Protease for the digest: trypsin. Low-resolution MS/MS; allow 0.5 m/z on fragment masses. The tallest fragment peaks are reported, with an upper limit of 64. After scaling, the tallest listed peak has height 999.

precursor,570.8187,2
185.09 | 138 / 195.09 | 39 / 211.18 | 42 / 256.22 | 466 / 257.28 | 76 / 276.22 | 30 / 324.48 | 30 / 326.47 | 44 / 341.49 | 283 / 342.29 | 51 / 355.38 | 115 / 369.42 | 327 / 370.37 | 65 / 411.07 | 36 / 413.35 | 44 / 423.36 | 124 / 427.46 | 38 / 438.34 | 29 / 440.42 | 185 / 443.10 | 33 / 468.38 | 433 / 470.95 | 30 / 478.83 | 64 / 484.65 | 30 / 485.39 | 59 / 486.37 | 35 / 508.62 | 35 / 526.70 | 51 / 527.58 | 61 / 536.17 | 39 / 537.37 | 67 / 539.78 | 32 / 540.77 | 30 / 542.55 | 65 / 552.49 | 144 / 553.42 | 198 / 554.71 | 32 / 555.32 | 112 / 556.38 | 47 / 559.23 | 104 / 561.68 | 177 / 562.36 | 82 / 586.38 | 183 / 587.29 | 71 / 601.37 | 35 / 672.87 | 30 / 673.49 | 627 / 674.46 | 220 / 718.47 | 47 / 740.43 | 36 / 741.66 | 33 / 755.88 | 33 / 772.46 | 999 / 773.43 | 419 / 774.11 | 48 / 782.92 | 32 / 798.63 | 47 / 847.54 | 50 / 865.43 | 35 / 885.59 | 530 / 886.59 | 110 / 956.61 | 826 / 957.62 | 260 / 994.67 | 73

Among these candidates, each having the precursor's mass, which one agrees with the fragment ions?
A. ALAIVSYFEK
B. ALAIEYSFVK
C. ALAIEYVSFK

The answer is ALAIVSYFEK, option A.

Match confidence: 0.99
Fragment matches:
- y6+, 772.46
- y8+, 956.61
- y5+, 673.49
- y7+, 885.59
- b3+, 256.22
- b5+, 468.38
- y6+ 13C, 773.43
- b4+, 369.42
- a4+, 341.49
- y8+ 13C, 957.62
- y5+ 13C, 674.46
- a5+, 440.42
- y4+, 586.38
- p-H2O++, 561.68
- b2+, 185.09
- y3+, 423.36
- b6+, 555.32
- y7+ 13C, 886.59
- b9+, 994.67
- y4+ 13C, 587.29
- b6-H2O+, 537.37
- b4+ 13C, 370.37
- y8++, 478.83
- b8-H2O+, 847.54
- b6+ 13C, 556.38
- b7+, 718.47
- y2+, 276.22